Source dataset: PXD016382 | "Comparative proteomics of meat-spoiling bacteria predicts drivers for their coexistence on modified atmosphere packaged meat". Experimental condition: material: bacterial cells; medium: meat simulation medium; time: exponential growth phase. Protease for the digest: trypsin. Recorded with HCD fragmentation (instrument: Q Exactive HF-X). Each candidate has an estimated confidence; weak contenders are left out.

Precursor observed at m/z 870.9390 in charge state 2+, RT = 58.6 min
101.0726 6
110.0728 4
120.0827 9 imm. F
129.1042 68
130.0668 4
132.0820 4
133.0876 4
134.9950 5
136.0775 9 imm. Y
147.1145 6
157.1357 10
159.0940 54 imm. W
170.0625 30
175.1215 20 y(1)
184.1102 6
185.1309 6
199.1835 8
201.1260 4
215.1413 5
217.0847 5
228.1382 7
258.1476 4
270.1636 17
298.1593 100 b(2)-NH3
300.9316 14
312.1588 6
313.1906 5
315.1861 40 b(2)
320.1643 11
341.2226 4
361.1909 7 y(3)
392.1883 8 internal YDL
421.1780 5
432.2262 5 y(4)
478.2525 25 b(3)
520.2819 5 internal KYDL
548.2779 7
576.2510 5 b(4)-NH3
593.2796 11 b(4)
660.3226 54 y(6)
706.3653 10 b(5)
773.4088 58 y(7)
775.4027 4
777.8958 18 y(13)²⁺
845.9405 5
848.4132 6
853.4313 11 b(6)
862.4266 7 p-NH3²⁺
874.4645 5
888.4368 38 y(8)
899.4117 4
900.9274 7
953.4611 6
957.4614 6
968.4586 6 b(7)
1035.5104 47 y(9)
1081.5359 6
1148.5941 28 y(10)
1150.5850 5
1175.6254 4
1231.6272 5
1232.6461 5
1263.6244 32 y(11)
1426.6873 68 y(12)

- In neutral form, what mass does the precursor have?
  With 1.00728 as the proton mass, (m/z − 1.00728) × 2 = 1739.863 Da.

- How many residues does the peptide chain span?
  The peptide is 14 residues long.

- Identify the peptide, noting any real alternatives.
  WKYDLFDLPMAGER 99%

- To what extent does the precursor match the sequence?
  Calculation gives m/z 870.9243, hence an error of +16.8 ppm.

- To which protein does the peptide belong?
  Collagenase-like protease (yrrO, A0A1D2LTC6, Brochothrix thermosphacta), residues 202 to 215.

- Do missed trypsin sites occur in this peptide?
  Yes, 1; the enzyme did not cut after K2.